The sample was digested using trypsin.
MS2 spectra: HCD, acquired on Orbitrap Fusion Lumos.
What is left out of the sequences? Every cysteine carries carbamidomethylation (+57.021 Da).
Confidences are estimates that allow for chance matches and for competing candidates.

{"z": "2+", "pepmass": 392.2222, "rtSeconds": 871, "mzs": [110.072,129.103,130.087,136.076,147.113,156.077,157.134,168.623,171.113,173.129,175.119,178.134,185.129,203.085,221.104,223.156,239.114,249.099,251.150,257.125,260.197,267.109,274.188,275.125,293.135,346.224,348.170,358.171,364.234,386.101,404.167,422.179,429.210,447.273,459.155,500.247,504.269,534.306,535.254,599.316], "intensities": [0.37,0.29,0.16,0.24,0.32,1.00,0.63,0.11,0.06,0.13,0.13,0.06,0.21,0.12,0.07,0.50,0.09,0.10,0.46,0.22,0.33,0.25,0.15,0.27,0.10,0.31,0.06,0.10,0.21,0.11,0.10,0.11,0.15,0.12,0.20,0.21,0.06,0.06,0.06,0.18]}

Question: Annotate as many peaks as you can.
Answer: 156.077 [y(1) +H] | 257.125 [y(2) +T] | 358.171 [y(3) +T] | 429.210 [y(4) +A] | 500.247 [y(5) +A] | 599.316 [y(6) +V] | 185.129 [b(2) +AI] | 239.114 [y(2)-H2O] | 157.134 [a(2)] | 110.072 [imm. H]

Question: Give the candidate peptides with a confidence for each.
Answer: AIVAATTH (99%)

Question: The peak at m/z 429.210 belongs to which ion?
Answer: You are looking at y(4) at m/z 429.210, which corresponds to the last 4 residues (ATTH), charge 1+.

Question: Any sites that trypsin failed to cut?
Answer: No site was missed.

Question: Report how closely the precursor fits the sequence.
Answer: Against the calculated m/z of 392.2216, the error is +1.5 ppm.

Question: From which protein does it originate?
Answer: Pyridoxal 5'-phosphate synthase subunit PdxS (pdxS, Q2RMJ0), residues 252 to 259; the same sequence is also encoded elsewhere (other genes: 1).